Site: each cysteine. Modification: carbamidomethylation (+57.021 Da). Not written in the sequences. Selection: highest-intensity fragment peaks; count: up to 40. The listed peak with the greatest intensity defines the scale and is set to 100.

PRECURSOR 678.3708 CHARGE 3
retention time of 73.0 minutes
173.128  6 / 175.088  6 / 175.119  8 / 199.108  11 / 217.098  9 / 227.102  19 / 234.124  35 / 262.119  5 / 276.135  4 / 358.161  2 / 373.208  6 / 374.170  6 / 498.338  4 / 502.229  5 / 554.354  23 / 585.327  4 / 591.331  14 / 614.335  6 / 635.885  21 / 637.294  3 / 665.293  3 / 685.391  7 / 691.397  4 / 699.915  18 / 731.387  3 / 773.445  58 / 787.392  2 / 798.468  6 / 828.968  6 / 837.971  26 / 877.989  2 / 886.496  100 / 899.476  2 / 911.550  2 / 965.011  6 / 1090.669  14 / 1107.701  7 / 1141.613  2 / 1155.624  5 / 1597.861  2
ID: NFPEFQYPSIVGRPILR [very high]
Mods: none; Elemental formula: C96H145N25O24; Explained intensity: 84%; Bonds covered: 8 of 16; Protein match: Actin-related protein 2 (SMACR_06923, A0A8S8ZVW7); Protein positions: 25-41; Organism: Sordaria macrospora; Measured neutral mass: 2032.091 Da; Peptide ends: one end was not made by the enzyme; Residues whose order the peaks leave open: N1-F2, P8-R13, P14-L16
Identified fragments: 175.119 -> y1; 498.338 -> y4; 1107.701 -> y10; 554.354 -> y10^2+; 635.885 -> y11^2+; 699.915 -> y12^2+; 773.445 -> y13^2+; 837.971 -> y14^2+; 886.496 -> y15^2+; 591.331 -> y15^3+; 262.119 -> b2; 1090.669 -> y10-17; 691.397 -> y12-17^2+; 828.968 -> y14-18^2+; 877.989 -> y15-17^2+; 234.124 -> a2; 199.108 -> PE-28 internal; 227.102 -> PE internal; 276.135 -> FQ internal; 374.170 -> FPE internal; 502.229 -> PEFQ internal; 665.293 -> PEFQY internal

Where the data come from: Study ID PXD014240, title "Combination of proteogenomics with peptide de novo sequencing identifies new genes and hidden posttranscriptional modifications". Organism(s): Sordaria macrospora. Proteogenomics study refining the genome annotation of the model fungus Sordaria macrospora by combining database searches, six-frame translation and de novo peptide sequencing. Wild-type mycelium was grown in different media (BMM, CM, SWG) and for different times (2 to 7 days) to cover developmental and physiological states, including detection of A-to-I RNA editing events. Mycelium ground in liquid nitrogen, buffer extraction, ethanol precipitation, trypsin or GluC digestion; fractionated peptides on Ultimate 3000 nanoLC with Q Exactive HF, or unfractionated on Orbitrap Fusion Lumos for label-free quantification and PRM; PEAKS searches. Recorded for this sample: strain: R19027 (wild type); genotype: wild type; genome: PRJNA391581; material: mycelium; time: 7 days; medium: BMM liquid medium; method: trypsin digestion, pH 8. For digestion, trypsin was used.